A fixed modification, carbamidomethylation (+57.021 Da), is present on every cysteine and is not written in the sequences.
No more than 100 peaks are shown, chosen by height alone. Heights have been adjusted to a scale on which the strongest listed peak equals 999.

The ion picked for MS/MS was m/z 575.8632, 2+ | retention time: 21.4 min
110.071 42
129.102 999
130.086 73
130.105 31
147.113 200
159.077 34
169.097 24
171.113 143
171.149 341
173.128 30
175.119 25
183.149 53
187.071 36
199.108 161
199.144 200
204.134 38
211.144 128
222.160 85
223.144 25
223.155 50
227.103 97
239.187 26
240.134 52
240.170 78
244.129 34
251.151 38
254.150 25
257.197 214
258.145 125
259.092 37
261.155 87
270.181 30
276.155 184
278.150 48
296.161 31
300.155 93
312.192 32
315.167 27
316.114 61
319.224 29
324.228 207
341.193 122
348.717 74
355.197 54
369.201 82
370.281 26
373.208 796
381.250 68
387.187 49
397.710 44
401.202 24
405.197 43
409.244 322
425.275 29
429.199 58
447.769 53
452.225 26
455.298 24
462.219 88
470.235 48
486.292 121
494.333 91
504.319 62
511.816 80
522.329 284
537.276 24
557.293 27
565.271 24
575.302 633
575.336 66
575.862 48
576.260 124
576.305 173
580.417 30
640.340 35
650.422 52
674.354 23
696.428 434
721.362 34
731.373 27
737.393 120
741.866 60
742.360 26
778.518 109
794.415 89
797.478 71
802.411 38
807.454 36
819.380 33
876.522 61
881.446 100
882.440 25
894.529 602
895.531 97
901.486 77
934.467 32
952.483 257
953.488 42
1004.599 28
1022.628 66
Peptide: KKPTPIIPEK (99%)
Molecular formula: C54H95N13O14
Bond coverage: 8 of 9
Order not fixed by the main ion series: P5-I6
Annotated peaks: 147.113 [y1], 276.155 [y2], 373.208 [y3], 486.292 [y4], 696.428 [y6], 348.717 [y6^2], 797.478 [y7], 894.529 [y8], 447.769 [y8^2], 1022.628 [y9], 511.816 [y9^2], 257.197 [b2], 455.298 [b4], 778.518 [b7], 129.102 [y1-H2O], 130.086 [y1-NH3], 258.145 [y2-H2O], 355.197 [y3-H2O], 876.522 [y8-H2O], 239.187 [b2-H2O], 240.170 [b2-NH3], 381.250 [b7-NH3^2], 575.862 [precursor^2], 278.150 [PTP-H2O internal], 296.161 [PTP internal], 312.192 [TPI internal], 324.228 [PII internal], 409.244 [PTPI internal], 425.275 [TPII internal], 522.329 [PTPII internal], 130.105 [y1-H2O iso1], 895.531 [y8 iso1]

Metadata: Taxon: Homo sapiens. Experimental condition: clinical group: histologically normal; time: adult; material: retina; extract: basic reversed-phase peptide fractionation; method: basic reversed-phase fractionation, LTQ Orbitrap Elite; fraction: 23. Enzyme used for proteolysis: trypsin. Fragmentation | HCD.